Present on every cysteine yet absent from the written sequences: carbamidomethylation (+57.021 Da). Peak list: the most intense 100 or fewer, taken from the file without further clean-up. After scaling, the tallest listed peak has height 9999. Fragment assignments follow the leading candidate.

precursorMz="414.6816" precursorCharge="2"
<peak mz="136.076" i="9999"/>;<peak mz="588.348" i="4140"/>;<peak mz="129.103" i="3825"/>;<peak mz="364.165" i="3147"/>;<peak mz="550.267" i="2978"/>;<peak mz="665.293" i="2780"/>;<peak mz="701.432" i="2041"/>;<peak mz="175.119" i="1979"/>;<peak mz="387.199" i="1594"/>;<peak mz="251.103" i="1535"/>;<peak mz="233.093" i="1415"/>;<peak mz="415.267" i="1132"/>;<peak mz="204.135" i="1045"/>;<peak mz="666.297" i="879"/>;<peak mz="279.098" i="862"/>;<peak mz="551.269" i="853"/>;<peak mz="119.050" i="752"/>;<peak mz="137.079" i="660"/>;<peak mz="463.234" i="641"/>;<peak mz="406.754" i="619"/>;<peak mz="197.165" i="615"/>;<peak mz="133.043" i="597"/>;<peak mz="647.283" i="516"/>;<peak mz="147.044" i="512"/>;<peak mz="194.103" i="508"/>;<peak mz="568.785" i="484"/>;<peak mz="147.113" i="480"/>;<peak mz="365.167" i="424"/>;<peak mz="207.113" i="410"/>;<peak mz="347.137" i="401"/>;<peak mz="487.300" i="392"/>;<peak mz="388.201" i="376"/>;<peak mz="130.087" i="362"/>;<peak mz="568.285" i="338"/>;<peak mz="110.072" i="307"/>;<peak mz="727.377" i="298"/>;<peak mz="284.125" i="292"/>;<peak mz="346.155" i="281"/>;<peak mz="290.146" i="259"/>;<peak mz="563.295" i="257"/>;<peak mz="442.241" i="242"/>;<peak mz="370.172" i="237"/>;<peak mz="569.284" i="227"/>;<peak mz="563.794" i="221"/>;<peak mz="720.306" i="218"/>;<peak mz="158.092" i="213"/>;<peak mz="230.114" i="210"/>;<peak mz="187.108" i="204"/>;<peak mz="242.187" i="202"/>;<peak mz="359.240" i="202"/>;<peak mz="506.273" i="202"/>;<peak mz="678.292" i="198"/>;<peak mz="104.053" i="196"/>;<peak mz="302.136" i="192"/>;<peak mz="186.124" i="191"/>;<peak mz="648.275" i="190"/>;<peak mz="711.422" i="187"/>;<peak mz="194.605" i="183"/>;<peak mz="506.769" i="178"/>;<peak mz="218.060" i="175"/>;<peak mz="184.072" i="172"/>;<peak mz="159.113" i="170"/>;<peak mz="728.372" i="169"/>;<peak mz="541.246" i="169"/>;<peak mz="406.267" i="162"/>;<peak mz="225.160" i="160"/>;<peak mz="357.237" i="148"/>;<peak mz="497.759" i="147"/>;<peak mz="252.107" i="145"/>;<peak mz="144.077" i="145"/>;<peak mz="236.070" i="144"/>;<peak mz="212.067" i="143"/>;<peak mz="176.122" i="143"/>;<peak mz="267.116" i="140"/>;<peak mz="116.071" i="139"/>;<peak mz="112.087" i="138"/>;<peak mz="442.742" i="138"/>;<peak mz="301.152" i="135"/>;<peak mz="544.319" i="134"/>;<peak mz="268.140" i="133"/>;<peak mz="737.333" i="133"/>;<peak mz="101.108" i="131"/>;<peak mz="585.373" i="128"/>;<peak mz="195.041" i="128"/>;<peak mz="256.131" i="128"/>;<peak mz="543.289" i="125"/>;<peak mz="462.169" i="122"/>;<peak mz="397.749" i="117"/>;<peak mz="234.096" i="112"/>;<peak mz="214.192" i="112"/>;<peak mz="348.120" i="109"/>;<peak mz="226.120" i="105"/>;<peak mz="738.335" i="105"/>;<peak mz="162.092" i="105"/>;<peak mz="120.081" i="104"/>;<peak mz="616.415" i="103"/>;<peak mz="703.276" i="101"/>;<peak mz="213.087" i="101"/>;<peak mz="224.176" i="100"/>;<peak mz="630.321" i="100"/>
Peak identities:
y1+ +K 147.11
y2+ +G 204.14
y3+ +C 364.17
y4+ +V 463.23
y5+ +S 550.27
y6+ +D 665.29
b2+ +YD 279.10
y1-H2O+ 129.10
y1-NH3+ 130.09
y2-H2O+ 186.12
y2-NH3+ 187.11
y3-H2O+ 346.16
y3-NH3+ 347.14
y6-H2O+ 647.28
b3-H2O+ 348.12
a2+ 251.10
internal CG 218.06
internal DSV-H2O 284.13
internal DSV 302.14
internal DSVC 462.17
K immonium 101.11
C(cam) immonium 133.04
Y immonium 136.08
Y immonium M+1 137.08
a2+ M+1 252.11
y3+ M+1 365.17
y5+ M+1 551.27
y6+ M+1 666.30
Peptide call: YDSVCGK - confident, 99%
Share of listed intensity explained: 56%
Backbone bonds with an ion: 6 of 6
Protein match: LCCL domain-containing protein (PF3D7_0109100, Q8I252)
Protein's organism: Plasmodium falciparum
Residues whose order the peaks leave open: none

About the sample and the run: The material is from Plasmodium falciparum 3D7. The study characterizes histone post-translational modifications in Plasmodium falciparum gametocytes across development. Histones were extracted from early (day 4, stage II), middle (day 8, stage III-IV) and late (day 12, stage V) gametocytes and analysed by mass spectrometry. Conditions of this sample: strain: 3D7; material: gametocytes; extract: acid-extracted histones, in-gel digest. For digestion, trypsin was used. The spectra were recorded on Q Exactive Plus.